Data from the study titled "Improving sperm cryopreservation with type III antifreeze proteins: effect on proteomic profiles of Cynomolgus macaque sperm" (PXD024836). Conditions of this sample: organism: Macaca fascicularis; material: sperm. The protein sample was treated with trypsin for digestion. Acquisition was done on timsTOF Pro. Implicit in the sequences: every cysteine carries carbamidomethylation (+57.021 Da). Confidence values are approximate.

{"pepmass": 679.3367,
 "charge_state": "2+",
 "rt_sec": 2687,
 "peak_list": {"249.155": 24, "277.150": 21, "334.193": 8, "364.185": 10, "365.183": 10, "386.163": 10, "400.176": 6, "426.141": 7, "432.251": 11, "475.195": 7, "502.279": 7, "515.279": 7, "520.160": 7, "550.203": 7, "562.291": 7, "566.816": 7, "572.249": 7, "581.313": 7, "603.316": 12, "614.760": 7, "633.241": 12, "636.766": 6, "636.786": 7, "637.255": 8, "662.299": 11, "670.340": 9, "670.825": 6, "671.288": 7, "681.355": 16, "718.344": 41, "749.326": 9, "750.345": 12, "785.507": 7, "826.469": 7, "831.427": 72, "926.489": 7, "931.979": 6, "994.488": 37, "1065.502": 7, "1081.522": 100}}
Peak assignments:
249.155 → a2
277.150 → b2
364.185 → b3
386.163 → DGNV internal
400.176 → IDGN internal
432.251 → y3
603.316 → y5
670.340 → p-H2O++
670.825 → p-NH3++
718.344 → y6
831.427 → y7
994.488 → y8
1081.522 → y9
Top hit: YISYIDGNVWK (0.90); alternatively YISYLDGNVWK (0.10)
Monoisotopic mass: 1356.6714 Da; Neutral mass: 1356.659 Da; Peptide ends: one end was not made by the enzyme; Residues the ladder does not order: Y1-I2, G7-N8, V9-K11